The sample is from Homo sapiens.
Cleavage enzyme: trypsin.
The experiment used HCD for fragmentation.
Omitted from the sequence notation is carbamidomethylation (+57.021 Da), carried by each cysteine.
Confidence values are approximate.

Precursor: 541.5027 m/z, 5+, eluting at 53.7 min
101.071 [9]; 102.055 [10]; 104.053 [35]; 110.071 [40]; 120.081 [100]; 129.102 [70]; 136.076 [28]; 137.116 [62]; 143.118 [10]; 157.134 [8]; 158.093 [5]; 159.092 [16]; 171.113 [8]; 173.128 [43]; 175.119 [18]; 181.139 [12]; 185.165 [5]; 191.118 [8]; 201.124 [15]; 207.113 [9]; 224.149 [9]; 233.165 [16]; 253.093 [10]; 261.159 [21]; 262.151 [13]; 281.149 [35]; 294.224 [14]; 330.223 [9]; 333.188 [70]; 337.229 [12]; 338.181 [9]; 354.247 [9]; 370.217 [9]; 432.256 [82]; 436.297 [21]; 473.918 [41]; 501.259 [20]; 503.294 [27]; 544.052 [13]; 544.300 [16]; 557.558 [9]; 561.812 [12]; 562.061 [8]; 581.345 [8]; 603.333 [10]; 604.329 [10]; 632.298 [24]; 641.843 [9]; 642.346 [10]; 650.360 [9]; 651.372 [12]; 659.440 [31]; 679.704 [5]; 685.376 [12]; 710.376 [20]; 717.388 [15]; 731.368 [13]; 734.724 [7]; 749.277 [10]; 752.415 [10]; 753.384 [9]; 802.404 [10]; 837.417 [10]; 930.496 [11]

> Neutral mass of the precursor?
The m/z less the proton mass (1.00728), all multiplied by 5, is 2702.477 Da.

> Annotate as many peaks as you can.
  120.081 immonium F
  432.256 y4
  333.188 y3
  110.071 immonium H
  104.053 immonium M
  503.294 y5
  632.298 b5
  261.159 int(FL)
  501.259 b4
  175.119 y1
  233.165 int(FL-28)
  717.388 b12^2+
  731.368 b6
  262.151 y2
  685.376 b18^3+
  930.496 b8
  603.333 b10^2+
  143.118 int(VA-28)
  802.404 b7
  650.360 y6
  370.217 b3
  171.113 int(VA)
  158.093 y1-17

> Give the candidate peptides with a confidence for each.
NRVMMVAKKFLDAGHKLNFAVASR
ID confidence: 99%

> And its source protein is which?
Protein disulfide-isomerase A3 (PDIA3, P30101), residues 281 to 304.

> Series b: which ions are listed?
b3, b4, b5, b6, b7, b8, b10, b12 and b18.

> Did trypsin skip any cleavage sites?
It contains 4, located after R2, K8, K9 and K16.